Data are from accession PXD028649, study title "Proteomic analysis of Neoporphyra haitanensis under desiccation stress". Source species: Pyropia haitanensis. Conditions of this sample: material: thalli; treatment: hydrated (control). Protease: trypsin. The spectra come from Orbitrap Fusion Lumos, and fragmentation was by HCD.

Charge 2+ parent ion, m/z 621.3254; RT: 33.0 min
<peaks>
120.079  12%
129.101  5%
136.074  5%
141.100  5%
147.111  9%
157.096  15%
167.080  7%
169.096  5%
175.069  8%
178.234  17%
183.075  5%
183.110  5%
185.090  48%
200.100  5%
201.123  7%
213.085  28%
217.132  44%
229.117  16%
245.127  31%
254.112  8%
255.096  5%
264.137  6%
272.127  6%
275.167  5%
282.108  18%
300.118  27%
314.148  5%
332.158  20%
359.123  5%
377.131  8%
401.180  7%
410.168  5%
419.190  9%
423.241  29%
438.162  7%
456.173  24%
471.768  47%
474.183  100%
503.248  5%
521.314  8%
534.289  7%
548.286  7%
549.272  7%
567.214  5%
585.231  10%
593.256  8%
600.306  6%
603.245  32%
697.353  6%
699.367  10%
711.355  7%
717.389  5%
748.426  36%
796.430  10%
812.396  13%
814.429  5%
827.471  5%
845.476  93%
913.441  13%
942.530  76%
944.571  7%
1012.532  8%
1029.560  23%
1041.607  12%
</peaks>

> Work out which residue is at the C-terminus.
Lysine (K).

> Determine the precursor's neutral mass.
1240.636 Da, i.e. (m/z − 1.00728) × 2.

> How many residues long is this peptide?
It contains 11 residues.

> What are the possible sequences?
DPSPPPLEYVK, probability 99%

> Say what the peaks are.
y7 at 845.476, y8 at 942.530, a2 at 185.090, y8^2 at 471.768, y6 at 748.426, y7^2 at 423.241, b2 at 213.085, b3 at 300.118, y9 at 1029.560, b3-H2O at 282.108, int(PPLEYV) at 699.367, y1 at 147.111, y9-NH3 at 1012.532, int(PPPLE) at 534.289, int(PPLEY) at 600.306, int(PPPLEY) at 697.353, a3 at 272.127, y1-H2O at 129.101, int(PLEY) at 503.248, immonium Y at 136.074, y7-H2O at 827.471

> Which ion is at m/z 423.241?
m/z 423.241 is labelled y7^2, which refers to the last 7 residues (PPLEYVK), charge 2+.

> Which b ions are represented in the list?
b2 and b3.

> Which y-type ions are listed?
y1, y6, y7, y8 and y9.

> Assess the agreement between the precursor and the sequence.
The theoretical value, m/z 621.3243, yields a relative error of +1.8 ppm.